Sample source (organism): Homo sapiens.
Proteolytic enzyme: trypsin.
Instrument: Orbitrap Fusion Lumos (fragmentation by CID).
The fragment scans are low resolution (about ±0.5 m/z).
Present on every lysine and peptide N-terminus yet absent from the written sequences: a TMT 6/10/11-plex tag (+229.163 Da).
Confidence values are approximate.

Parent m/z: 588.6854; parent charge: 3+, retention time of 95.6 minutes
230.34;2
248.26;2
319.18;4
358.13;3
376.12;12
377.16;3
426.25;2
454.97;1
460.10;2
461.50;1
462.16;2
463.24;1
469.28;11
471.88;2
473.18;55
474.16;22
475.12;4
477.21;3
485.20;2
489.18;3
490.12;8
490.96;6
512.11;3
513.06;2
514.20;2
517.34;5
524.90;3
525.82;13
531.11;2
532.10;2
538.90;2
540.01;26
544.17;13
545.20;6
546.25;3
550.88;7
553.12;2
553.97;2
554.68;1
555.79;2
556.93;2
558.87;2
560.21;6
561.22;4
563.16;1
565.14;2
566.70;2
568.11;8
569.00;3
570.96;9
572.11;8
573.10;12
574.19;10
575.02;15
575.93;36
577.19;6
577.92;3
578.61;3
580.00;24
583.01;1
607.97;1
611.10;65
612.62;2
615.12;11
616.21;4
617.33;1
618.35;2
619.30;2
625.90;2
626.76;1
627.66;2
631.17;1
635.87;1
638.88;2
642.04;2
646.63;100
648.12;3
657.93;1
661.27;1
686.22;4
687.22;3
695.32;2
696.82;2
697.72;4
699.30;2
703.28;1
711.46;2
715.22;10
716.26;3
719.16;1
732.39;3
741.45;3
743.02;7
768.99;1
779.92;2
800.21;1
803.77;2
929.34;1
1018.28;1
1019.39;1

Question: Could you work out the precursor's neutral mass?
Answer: The value is 1763.034 Da, the product of (m/z − 1.00728) and 3.

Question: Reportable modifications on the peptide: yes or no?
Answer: None to report.

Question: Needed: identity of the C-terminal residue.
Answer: K, lysine.

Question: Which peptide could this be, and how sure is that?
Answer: DPPGVGVAGVAAAPK
Assignment confidence: 98%

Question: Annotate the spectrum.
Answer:
y1+	376.12
y2+	473.18
y3+	544.17
y4+	615.12
b5+	695.32
b9++	490.12
b10++	540.01
b11++	575.02
b12++	611.10
b13++	646.63
y1-H2O+	358.13
y1+ isotope	377.16
y2+ isotope	474.16
y3+ isotope	545.20
y4+ isotope	616.21

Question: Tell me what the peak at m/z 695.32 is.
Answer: m/z 695.32 is b5+: the first 5 residues (DPPGV), charge 1+.